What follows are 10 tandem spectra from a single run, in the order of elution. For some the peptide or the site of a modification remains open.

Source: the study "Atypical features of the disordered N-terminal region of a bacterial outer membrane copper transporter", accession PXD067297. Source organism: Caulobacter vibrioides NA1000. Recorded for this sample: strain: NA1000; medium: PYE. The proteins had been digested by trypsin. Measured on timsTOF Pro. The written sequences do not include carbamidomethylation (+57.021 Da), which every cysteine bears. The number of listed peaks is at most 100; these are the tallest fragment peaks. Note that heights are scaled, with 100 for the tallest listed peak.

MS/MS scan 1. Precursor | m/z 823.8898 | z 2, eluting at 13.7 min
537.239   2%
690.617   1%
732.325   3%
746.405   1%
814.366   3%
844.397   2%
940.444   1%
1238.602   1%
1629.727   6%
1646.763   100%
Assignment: VGHDQGLHAGDDAAQR
Probability correct: 80%
Not ruled out: none in contention
Peak assignments: 732.325 [y7], 1238.602 [y12], 537.239 [b5], 844.397 [b8], 1646.763 [p]

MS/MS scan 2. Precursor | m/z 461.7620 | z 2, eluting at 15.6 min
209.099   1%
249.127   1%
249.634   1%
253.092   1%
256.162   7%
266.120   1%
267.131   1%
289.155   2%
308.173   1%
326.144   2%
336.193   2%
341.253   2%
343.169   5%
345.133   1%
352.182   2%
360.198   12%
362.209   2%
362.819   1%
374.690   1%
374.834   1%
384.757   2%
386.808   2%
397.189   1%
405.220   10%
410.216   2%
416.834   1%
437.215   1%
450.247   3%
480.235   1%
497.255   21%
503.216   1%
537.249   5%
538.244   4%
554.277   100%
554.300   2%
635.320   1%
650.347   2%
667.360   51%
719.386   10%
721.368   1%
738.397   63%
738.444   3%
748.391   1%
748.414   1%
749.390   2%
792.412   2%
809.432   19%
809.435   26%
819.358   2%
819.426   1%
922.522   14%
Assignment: LAAIGHANR
Probability correct: 99%
Not ruled out: none in contention
Peak assignments: 360.198 [y3], 497.255 [y4], 554.277 [y5], 667.360 [y6], 738.397 [y7], 809.435 [y8], 405.220 [y8²⁺], 256.162 [b3], 343.169 [y3-NH3], 537.249 [y5-NH3], 721.368 [y7-NH3], 792.412 [y8-NH3], 922.522 [p]

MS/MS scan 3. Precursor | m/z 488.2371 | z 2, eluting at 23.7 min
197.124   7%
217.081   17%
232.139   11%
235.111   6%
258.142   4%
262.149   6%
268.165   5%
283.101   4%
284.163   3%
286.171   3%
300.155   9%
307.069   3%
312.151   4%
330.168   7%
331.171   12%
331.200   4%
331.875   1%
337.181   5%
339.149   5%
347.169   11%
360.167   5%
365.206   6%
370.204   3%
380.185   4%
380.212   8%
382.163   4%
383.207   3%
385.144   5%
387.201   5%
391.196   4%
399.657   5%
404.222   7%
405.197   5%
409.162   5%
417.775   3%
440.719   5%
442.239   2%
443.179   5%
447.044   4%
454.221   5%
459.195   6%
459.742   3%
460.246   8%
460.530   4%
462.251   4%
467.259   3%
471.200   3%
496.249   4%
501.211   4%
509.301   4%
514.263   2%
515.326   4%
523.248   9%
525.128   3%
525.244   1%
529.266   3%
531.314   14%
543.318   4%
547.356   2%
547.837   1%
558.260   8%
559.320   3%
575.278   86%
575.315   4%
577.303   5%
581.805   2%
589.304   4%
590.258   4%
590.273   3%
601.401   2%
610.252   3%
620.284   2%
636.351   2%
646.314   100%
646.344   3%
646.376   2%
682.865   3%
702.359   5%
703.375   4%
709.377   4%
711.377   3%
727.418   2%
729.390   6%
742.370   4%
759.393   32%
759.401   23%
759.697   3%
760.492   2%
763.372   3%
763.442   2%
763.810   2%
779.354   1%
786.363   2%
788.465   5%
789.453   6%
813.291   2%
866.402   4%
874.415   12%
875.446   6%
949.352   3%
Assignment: TDLADIDGR
Probability correct: 99%
Not ruled out: none in contention
Peak assignments: 232.139 [y2], 347.169 [y3], 460.246 [y4], 575.278 [y5], 646.314 [y6], 759.401 [y7], 874.415 [y8], 217.081 [b2], 330.168 [b3], 442.239 [y4-H2O], 558.260 [y5-NH3], 742.370 [y7-NH3], 312.151 [b3-H2O], 300.155 [internal DLA]

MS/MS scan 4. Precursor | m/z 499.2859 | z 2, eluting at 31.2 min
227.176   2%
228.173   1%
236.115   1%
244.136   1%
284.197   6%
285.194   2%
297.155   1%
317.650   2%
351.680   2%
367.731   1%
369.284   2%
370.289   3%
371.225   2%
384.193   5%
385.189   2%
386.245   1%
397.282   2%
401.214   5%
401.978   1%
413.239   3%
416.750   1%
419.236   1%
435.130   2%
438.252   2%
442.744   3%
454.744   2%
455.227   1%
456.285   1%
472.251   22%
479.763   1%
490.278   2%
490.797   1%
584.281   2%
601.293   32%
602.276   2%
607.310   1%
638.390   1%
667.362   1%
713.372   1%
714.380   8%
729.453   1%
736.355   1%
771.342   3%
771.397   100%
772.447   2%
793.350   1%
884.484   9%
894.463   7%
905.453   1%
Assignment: LLGIEAPER
Probability correct: 99%
Not ruled out: none in contention
Peak assignments: 401.214 [y3], 472.251 [y4], 601.293 [y5], 714.380 [y6], 771.397 [y7], 884.484 [y8], 442.744 [y8²⁺], 227.176 [b2], 284.197 [b3], 397.282 [b4], 455.227 [y4-NH3], 369.284 [a4], 490.278 [p-H2O²⁺], 413.239 [internal LGIE]

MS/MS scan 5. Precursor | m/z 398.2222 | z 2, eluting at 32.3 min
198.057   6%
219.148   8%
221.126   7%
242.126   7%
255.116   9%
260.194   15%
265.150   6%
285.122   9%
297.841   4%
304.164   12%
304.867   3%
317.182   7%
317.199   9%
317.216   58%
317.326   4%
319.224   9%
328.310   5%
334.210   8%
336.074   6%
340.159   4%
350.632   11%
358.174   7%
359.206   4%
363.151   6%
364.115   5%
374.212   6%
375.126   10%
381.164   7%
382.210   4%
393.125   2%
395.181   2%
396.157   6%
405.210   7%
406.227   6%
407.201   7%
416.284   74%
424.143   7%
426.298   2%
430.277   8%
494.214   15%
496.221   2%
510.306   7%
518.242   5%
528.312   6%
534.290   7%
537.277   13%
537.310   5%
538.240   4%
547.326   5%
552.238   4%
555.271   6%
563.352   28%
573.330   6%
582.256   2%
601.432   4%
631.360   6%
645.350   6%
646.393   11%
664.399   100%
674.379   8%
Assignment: MTFVGLK
Probability correct: 99%
Not ruled out: none in contention
Peak assignments: 260.194 [y2], 317.216 [y3], 416.284 [y4], 563.352 [y5], 664.399 [y6], 646.393 [y6-H2O], 518.242 [b5-H2O], 304.164 [internal FVG], 405.210 [internal TFVG]

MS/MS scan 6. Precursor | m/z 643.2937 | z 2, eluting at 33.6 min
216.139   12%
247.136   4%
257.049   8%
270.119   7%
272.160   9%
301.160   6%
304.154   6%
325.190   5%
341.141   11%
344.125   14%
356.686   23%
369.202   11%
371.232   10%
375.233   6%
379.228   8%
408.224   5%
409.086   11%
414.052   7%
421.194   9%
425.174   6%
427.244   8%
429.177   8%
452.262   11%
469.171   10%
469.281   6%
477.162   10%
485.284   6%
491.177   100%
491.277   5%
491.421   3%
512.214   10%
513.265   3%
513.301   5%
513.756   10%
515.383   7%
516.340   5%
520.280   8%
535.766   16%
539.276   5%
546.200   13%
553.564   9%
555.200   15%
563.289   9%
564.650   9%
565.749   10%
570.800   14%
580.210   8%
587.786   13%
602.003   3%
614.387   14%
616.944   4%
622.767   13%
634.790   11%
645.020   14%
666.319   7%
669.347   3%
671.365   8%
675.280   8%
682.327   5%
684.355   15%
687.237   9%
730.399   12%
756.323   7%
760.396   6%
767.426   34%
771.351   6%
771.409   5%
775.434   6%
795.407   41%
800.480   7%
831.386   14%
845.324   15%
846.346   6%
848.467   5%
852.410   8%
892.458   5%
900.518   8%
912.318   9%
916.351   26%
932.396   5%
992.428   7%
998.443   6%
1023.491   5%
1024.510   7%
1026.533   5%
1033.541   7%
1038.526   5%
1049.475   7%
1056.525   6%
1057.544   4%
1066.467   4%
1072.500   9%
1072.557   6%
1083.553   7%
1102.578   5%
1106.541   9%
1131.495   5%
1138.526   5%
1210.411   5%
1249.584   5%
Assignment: RFGSAYIPMDE
Probability correct: 98%
Not ruled out: none in contention
Peak assignments: 491.177 [y4], 682.327 [b6], 795.407 [b7], 892.458 [b8], 1023.491 [b9], 1138.526 [b10]

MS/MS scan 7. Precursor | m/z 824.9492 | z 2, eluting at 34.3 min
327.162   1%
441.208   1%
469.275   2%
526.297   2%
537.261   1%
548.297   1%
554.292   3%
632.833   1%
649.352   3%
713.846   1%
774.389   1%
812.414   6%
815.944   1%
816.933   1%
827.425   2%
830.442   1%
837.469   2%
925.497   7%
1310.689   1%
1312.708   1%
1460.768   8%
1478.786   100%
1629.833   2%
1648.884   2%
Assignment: GIPAGTNIIYTSSVAGK
Probability correct: 90%
Not ruled out: none in contention
Peak assignments: 548.297 [y6], 649.352 [y7], 812.414 [y8], 925.497 [y9], 1310.689 [y13], 1478.786 [y15], 1460.768 [y15-H2O], 815.944 [p-H2O²⁺], 1648.884 [p], 441.208 [internal PAGTN], 554.292 [internal PAGTNI]

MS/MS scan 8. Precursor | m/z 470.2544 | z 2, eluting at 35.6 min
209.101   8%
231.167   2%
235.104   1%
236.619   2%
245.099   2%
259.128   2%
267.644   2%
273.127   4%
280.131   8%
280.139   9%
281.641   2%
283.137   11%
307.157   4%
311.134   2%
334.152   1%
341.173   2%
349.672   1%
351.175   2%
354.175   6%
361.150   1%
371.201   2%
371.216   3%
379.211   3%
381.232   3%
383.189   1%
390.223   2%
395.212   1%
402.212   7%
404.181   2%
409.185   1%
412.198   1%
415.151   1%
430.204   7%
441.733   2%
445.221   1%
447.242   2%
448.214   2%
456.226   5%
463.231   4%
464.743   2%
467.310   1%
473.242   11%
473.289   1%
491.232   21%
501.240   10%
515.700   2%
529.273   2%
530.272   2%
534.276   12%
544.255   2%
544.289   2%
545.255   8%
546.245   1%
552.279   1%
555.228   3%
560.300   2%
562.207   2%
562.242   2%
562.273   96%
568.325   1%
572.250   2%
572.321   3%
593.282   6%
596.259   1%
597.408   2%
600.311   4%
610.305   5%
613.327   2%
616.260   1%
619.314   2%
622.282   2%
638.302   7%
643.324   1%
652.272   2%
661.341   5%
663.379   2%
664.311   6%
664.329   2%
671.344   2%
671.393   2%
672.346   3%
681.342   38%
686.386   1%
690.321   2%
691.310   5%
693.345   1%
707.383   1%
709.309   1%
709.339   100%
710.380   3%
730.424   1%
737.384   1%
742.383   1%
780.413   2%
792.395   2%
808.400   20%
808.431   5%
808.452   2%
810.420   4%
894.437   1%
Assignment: AHAPNAFVI
Probability correct: 95%
Not ruled out: none in contention
Peak assignments: 231.167 [y2], 209.101 [b2], 280.139 [b3], 491.232 [b5], 562.273 [b6], 281.641 [b6²⁺], 709.339 [b7], 808.400 [b8], 544.255 [b6-H2O], 545.255 [b6-NH3], 273.127 [b6-NH3²⁺], 534.276 [a6], 681.342 [a7], 780.413 [a8], 283.137 [internal APN], 354.175 [internal APNA], 430.204 [internal PNAF], 529.273 [internal PNAFV]

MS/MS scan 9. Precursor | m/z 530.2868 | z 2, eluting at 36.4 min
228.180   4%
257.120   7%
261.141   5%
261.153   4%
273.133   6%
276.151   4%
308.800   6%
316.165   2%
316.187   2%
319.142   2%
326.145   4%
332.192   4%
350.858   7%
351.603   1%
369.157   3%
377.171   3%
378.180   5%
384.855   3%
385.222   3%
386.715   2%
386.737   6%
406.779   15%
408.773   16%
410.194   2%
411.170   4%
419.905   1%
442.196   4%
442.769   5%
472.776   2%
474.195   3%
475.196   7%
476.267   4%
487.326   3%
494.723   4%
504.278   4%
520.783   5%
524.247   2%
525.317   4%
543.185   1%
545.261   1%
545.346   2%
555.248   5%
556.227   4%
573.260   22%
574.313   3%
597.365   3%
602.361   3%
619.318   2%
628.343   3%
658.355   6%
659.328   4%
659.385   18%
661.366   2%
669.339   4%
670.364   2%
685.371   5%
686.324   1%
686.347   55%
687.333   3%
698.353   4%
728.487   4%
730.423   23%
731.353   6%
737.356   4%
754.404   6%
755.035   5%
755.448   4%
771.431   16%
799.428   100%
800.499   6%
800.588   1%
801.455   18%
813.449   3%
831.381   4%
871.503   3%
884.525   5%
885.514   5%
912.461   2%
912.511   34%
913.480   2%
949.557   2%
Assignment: SDRDVLLLE
Probability correct: 95%
Not ruled out: none in contention
Peak assignments: 261.141 [y2], 474.195 [b4], 573.260 [b5], 686.347 [b6], 799.428 [b7], 912.511 [b8], 555.248 [b5-H2O], 556.227 [b5-NH3], 771.431 [a7]

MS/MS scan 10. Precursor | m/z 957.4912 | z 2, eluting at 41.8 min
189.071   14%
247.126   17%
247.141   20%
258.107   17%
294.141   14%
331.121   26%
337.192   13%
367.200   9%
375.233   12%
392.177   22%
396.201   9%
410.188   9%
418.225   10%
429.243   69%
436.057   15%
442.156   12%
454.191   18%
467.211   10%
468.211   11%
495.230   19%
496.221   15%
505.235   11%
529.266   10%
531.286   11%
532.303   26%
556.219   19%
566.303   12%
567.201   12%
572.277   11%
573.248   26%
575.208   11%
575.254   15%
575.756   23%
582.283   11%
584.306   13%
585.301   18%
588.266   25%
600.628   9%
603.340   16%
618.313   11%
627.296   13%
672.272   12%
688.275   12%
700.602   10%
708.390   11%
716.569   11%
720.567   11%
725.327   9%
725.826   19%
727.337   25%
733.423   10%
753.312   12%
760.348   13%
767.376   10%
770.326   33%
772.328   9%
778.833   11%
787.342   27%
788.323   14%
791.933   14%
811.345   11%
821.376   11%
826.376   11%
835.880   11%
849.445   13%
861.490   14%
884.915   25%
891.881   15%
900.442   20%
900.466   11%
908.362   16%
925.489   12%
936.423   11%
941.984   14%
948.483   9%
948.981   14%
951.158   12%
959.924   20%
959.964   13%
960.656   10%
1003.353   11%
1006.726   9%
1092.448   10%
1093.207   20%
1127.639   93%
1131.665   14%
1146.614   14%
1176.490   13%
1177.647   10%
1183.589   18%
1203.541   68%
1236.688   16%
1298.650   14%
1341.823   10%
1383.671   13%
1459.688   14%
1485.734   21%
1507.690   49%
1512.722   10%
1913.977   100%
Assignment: SENLQ[Deamidated]DVPVSIQALGSQK
Probability correct: 60%
Not ruled out: none in contention
Peak assignments: 532.303 [y5], 603.340 [y6], 1127.639 [y11], 849.445 [y16²⁺], 331.121 [b3], 573.248 [b5], 688.275 [b6], 787.342 [b7], 1183.589 [b11], 556.219 [b5-NH3], 770.326 [b7-NH3], 948.483 [p-H2O²⁺], 948.981 [p-NH3²⁺], 1913.977 [p]